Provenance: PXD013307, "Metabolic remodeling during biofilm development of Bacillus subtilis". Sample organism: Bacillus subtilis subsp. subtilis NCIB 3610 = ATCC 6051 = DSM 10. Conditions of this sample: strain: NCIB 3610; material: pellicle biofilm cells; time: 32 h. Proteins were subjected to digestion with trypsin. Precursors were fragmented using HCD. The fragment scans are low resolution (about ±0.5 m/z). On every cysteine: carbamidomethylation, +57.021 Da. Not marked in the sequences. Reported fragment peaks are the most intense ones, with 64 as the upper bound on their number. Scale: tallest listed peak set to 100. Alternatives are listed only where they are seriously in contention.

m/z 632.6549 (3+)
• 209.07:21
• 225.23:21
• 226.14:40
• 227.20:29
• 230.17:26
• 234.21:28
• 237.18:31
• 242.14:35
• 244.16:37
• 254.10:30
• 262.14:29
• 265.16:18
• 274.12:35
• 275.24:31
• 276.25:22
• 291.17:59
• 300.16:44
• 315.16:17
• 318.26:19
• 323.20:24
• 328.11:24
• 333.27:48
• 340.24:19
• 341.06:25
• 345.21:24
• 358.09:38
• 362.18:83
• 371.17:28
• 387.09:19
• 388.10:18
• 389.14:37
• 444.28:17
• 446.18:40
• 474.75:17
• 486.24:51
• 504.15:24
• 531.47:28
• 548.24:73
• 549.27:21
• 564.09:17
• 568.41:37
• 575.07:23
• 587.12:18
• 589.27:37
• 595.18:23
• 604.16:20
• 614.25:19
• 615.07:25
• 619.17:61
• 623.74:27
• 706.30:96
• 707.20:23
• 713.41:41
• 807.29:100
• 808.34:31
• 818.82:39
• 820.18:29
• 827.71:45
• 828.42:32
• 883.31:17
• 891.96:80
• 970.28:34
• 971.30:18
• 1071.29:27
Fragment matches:
y2: 234.21
y3: 291.17
y4: 362.18
y5: 548.24
y6: 619.17
y7: 706.30
y8: 807.29
y9: 970.28
y13^2: 713.41
y15^2: 827.71
y16^2: 891.96
b2: 242.14
b5^2: 300.16
a3: 328.11
y5 13C: 549.27
y7 13C: 707.20
y8 13C: 808.34
y9 13C: 971.30
Proposed sequence: IKNDKPETYTSAWAGSK
Certainty: 99%
Modifications: none
Elemental formula: C84H130N22O28
Precursor error: +0.2 ppm
Cleavages seen: 12 of 16
Source protein: Uncharacterized membrane protein YvbJ (yvbJ, O32247)
Location: 463-479
Protein's organism: Bacillus subtilis
Residues the ladder does not order: N3-D4, P6-T8, S16-K17